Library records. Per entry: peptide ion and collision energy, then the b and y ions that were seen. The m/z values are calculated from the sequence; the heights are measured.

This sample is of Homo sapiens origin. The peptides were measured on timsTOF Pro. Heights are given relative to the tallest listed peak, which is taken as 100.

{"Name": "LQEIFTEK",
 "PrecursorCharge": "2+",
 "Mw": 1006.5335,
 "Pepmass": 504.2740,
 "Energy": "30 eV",
 "mz": [242.150,276.155,371.193,377.203,524.271,637.356,766.398,894.457],
 "intensity": [78,83,57,58,100,60,58,55],
 "assignment": ["b2+","y2+","b3+","y3+","y4+","y5+","y6+","y7+"]}

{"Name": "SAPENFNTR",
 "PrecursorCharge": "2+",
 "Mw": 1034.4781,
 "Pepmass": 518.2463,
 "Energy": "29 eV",
 "mz": [390.210,651.321,780.363,877.416,948.453],
 "intensity": [11,38,100,14,41],
 "assignment": ["y3+","y5+","y6+","y7+","y8+"]}

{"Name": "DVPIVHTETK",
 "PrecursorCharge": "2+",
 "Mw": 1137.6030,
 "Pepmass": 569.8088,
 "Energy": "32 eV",
 "mz": [248.160,377.203,425.239,478.251,524.308,615.310,661.367,714.378,827.462,924.515,1023.583],
 "intensity": [39,46,64,13,23,82,25,100,43,72,12],
 "assignment": ["y2+","y3+","b4+","y4+","b5+","y5+","b6+","y6+","y7+","y8+","y9+"]}

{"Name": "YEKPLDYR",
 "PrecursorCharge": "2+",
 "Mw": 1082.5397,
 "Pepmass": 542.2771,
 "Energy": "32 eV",
 "mz": [293.113,338.182,453.209,566.293,663.346,791.441,920.484],
 "intensity": [71,88,90,90,99,100,34],
 "assignment": ["b2+","y2+","y3+","y4+","y5+","y6+","y7+"]}

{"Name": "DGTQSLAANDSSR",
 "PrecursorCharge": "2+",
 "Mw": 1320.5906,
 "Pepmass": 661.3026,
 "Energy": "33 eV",
 "mz": [578.253,649.290,673.315,720.327,833.411,920.443],
 "intensity": [75,33,91,55,51,100],
 "assignment": ["y5+","y6+","b7+","y7+","y8+","y9+"]}

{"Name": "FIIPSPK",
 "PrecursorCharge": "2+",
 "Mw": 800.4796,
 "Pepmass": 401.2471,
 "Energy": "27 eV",
 "mz": [244.166,261.160,331.198,428.250,541.334,654.419],
 "intensity": [100,39,54,57,31,29],
 "assignment": ["y2+","b2+","y3+","y4+","y5+","y6+"]}

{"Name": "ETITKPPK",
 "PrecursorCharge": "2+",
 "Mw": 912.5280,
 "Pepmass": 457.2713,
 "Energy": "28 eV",
 "mz": [244.166,341.218,469.313,570.361,683.445,784.493],
 "intensity": [75,100,34,58,71,29],
 "assignment": ["y2+","y3+","y4+","y5+","y6+","y7+"]}

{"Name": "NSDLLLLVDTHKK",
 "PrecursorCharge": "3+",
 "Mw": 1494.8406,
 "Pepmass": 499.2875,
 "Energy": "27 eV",
 "mz": [412.267,420.751,430.193,477.293,513.314,533.835,543.277,611.327,628.341,647.890,691.406,727.410,840.494,953.578,1066.662],
 "intensity": [33,100,15,47,32,34,26,71,48,45,62,74,47,59,29],
 "assignment": ["y3+","y7++","b4+","y8++","y4+","y9++","b5+","b11++","y5+","y11++","y12++","y6+","y7+","y8+","y9+"]}